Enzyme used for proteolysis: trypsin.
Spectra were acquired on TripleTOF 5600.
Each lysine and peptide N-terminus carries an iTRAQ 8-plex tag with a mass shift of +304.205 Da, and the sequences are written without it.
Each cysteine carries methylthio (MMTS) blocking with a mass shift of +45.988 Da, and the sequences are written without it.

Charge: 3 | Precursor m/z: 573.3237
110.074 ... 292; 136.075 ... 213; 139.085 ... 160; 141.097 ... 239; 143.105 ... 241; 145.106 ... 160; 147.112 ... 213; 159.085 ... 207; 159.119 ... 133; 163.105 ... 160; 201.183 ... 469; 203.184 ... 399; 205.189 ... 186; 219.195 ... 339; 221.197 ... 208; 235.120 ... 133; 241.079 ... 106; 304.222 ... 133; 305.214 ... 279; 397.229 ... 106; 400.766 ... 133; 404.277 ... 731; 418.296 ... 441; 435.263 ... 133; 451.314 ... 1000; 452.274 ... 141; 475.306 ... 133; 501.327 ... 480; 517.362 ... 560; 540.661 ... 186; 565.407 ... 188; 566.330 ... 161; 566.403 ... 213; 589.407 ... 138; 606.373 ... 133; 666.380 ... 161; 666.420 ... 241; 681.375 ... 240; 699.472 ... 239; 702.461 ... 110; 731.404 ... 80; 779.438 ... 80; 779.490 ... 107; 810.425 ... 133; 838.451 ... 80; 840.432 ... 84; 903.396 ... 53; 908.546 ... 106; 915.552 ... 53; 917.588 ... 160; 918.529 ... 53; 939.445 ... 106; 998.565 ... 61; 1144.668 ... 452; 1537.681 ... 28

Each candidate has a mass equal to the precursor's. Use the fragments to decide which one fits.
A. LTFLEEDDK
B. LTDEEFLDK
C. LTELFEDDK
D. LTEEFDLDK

Result: A, LTFLEEDDK. Count the b and y ions that match: 8 for A, 2 for B, 5 for C and 2 for D.

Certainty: 98%
Ions assigned: 305.214 = intact tag, 418.296 = b1, 451.314 = y1, 501.327 = b2-H2O, 666.420 = b3, 681.375 = y3, 779.490 = b4, 810.425 = y4, 908.546 = b5, 939.445 = y5